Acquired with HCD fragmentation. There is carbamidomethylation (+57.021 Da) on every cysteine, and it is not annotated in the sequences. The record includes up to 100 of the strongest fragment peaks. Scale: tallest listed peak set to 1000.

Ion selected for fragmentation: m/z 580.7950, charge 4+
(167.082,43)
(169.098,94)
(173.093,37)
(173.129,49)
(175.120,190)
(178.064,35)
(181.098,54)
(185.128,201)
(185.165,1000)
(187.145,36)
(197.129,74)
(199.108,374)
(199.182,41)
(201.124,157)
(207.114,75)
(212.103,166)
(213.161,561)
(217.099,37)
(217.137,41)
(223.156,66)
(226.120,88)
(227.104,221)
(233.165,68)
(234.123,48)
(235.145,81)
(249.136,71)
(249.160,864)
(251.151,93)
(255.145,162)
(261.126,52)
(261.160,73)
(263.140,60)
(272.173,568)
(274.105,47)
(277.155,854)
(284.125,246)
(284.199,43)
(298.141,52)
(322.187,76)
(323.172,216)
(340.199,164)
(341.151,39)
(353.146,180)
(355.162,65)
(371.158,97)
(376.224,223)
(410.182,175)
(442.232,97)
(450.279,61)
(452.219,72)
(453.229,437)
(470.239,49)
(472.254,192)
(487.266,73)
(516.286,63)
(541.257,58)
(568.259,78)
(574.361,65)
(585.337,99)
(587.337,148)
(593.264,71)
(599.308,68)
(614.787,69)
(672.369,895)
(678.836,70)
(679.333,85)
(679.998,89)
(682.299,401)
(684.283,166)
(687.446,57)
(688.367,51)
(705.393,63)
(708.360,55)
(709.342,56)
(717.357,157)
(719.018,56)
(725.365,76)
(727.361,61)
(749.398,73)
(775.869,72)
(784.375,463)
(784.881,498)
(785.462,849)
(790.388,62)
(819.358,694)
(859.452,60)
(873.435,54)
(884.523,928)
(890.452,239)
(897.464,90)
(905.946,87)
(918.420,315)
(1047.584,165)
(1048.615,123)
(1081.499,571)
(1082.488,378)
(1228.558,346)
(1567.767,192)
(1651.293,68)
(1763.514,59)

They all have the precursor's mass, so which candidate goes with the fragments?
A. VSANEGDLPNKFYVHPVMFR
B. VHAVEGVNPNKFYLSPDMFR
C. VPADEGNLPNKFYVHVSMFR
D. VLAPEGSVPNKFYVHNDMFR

Answer: D (VLAPEGSVPNKFYVHNDMFR). How many b and y ions does each candidate match? 3 for A, 5 for B, 4 for C and 18 for D.

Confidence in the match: 0.99
Identified fragments: [(175.120, "y1+"), (322.187, "y2+"), (453.229, "y3+"), (568.259, "y4+"), (682.299, "y5+"), (819.358, "y6+"), (410.182, "y6++"), (918.420, "y7+"), (1081.499, "y8+"), (541.257, "y8++"), (1228.558, "y9+"), (614.787, "y9++"), (678.836, "y10++"), (1567.767, "y12+"), (784.375, "y12++"), (905.946, "y15++"), (213.161, "b2+"), (284.199, "b3+"), (775.869, "y12-NH3++"), (185.165, "a2+"), (274.105, "int(EGS)"), (284.125, "int(PEG)"), (298.141, "int(APE)"), (340.199, "int(PNK)"), (355.162, "int(APEG)"), (371.158, "int(PEGS)"), (487.266, "int(PNKF)"), (749.398, "int(PNKFYV)"), (679.333, "y10++ isotope"), (784.881, "y12++ isotope")]